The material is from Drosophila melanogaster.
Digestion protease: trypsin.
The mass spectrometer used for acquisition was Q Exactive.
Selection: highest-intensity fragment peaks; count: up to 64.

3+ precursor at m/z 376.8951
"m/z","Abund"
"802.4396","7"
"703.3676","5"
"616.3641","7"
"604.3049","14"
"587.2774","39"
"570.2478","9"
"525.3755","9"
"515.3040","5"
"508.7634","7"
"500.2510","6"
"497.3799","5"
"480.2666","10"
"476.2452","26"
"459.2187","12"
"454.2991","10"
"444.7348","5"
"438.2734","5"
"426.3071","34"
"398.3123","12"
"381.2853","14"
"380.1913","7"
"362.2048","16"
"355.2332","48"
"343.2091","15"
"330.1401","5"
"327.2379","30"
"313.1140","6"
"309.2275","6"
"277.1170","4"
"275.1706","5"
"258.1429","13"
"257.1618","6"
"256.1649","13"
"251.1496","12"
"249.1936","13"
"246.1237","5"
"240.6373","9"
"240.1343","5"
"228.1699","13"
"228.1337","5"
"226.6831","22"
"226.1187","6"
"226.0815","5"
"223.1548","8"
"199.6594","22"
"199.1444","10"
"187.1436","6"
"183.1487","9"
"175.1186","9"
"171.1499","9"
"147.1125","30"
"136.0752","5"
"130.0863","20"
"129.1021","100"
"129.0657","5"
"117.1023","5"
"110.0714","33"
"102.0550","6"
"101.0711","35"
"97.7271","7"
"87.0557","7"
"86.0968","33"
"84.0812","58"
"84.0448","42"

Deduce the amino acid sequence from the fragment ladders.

The precursor's neutral mass is 1127.663 Da, given m/z 376.8951 and charge 3+.

y-ion ladder, read starting at the C-terminus, from H2O plus a proton (19.018):
y1 147.1125: +128.0947 = K
y2 275.1706: +128.0581 = Q
y3 362.2048: +87.0342 = S
y4 476.2452: +114.0404 = N
y5 604.3049: +128.0597 = Q
y6 703.3676: +99.0627 = V
y7 802.4396: +99.0720 = V
Delta (MH+ - last y): 326.23 = residues not identified by this step

Series: b; read from: N-terminus; start: a proton (1.007):
b2 228.1699: +227.1626 = a gap, perhaps K + V
b3 327.2379: +99.0680 = V
b4 426.3071: +99.0692 = V
b5 525.3755: +99.0684 = V

Putting the steps together: <227.1626>VVVQNSQK. This is not a full sequence.

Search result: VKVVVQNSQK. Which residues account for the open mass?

Gap 227.1626 -> VK (227.163)
Whole peptide: calculated 1127.666 Da, measured 1127.663.

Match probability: 0.99
Explained peaks:
84.0448 Q-NH3 immonium
84.0812 K-NH3 immonium
87.0557 N immonium
101.0711 Q immonium
129.1021 y1-H2O
130.0863 y1-NH3
147.1125 y1
228.1699 b2
257.1618 y2-H2O
258.1429 y2-NH3
275.1706 y2
309.2275 b3-H2O
327.2379 b3
330.1401 internal QNS
362.2048 y3
398.3123 a4
426.3071 b4
459.2187 y4-NH3
476.2452 y4
497.3799 a5
515.3040 y9^2+
525.3755 b5
587.2774 y5-NH3
604.3049 y5
703.3676 y6
802.4396 y7